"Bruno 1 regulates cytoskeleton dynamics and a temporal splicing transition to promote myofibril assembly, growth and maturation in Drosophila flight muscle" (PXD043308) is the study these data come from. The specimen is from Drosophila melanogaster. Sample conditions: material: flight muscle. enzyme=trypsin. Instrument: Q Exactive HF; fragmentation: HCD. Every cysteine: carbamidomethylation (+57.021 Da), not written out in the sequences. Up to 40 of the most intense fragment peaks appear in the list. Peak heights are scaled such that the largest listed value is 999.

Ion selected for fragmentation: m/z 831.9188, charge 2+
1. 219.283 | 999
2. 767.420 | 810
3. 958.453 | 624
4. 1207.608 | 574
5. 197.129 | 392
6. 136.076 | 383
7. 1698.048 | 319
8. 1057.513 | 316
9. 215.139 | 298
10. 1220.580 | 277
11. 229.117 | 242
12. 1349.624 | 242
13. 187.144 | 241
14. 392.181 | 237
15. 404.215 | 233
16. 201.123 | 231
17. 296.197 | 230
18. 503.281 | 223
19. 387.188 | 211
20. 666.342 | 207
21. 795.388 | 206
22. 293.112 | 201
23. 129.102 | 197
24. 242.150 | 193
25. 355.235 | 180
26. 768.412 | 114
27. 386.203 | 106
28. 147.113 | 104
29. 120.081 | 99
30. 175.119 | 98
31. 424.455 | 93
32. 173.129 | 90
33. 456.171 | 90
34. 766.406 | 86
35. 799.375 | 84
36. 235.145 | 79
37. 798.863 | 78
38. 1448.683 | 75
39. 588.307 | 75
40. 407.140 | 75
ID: LTVEYVYEYVQEK (prob. 0.99)
PTMs: none
Theoretical neutral mass: 1661.8189 Da
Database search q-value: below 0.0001
Protein match: Limpet, isoform K (Lmpt, Q7KUQ6)
Order taken from the database: L1-T2, Q11-E12
Marked peaks:
147.113: y1
404.215: y3
503.281: y4
666.342: y5
795.388: y6
958.453: y7
1057.513: y8
1220.580: y9
1349.624: y10
1448.683: y11
215.139: b2
129.102: y1-H2O
386.203: y3-H2O
387.188: y3-NH3
197.129: b2-H2O
296.197: b3-H2O
588.307: b5-H2O
187.144: a2
173.129: internal TV-CO
201.123: internal TV
229.117: internal VE
293.112: internal EY
392.181: internal VEY
136.076: immonium Y